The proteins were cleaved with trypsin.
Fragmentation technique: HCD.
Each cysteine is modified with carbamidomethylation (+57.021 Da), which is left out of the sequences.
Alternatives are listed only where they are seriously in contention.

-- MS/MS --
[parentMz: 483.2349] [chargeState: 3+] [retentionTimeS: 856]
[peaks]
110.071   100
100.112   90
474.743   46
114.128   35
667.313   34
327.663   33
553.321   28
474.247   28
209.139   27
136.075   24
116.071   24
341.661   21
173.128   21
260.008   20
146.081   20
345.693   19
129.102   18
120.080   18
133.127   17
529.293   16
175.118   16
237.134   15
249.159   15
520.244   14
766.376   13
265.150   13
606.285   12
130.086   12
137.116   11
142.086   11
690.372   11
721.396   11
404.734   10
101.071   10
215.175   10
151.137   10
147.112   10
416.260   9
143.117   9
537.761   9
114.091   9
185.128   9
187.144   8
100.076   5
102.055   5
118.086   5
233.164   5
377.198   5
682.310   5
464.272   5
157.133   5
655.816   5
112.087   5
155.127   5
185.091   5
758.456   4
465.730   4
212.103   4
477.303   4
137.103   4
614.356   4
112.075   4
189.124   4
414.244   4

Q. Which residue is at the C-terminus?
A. Arginine (R)

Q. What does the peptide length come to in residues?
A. Residues: 13.

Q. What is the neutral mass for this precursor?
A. 1446.683 Da, which is the difference m/z − 1.00728 multiplied by 3.

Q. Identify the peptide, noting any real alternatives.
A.
  HVHNGHVFNGSSR (99%)

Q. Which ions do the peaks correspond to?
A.
* 110.071 = immonium H
* 667.313 = y6
* 209.139 = a2
* 341.661 = b6++
* 120.080 = immonium F
* 175.118 = y1
* 237.134 = b2
* 520.244 = y5
* 766.376 = y7
* 606.285 = y11++
* 537.761 = y10++
* 682.310 = b6
* 655.816 = y12++
* 112.087 = immonium R-NH3